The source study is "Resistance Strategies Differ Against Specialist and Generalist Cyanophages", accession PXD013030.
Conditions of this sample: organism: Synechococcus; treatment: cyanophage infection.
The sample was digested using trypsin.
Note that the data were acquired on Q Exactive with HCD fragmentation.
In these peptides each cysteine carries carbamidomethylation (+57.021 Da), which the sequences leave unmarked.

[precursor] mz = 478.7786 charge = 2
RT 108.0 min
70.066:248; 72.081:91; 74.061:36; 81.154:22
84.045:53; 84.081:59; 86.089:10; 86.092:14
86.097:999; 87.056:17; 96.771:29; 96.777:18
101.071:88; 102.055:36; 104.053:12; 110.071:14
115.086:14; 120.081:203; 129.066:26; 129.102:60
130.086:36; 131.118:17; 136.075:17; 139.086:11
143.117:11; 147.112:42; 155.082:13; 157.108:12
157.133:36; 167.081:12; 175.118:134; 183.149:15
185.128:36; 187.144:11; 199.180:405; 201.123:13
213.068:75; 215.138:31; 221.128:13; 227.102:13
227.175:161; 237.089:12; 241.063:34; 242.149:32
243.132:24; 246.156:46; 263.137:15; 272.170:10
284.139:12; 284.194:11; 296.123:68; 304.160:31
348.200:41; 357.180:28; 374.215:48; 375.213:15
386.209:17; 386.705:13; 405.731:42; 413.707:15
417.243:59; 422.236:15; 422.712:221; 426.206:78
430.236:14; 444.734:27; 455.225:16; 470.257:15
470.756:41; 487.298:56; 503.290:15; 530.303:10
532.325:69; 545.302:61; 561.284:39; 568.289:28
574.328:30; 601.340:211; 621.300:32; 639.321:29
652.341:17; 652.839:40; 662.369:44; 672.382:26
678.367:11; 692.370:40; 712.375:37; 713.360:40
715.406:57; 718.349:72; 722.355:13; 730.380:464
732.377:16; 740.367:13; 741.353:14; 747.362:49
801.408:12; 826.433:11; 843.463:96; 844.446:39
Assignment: LLENLQAR
Probability correct: 99%
Monoisotopic mass: 955.5451 Da
Precursor mass error: -2.5 ppm
Explained intensity: 52%
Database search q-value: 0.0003
Order not fixed by the main ion series: none
Explained peaks: imm. L/I 86.097, y6 730.380, a2 199.180, y5 601.340, b2 227.175, y1 175.118, y7 843.463, imm. Q 101.071, y4 487.298, imm. E-H2O 84.045, y3 374.215, y2 246.156, y6-NH3 713.360, y6-H2O 712.375, imm. E 102.055, internal LQ 242.149, internal LE-CO 215.138, y6-NH3^2+ 357.180, internal LE 243.132, imm. N 87.056, b4 470.257, y7^2+ 422.236, y1-H2O 157.108, y7-NH3 826.433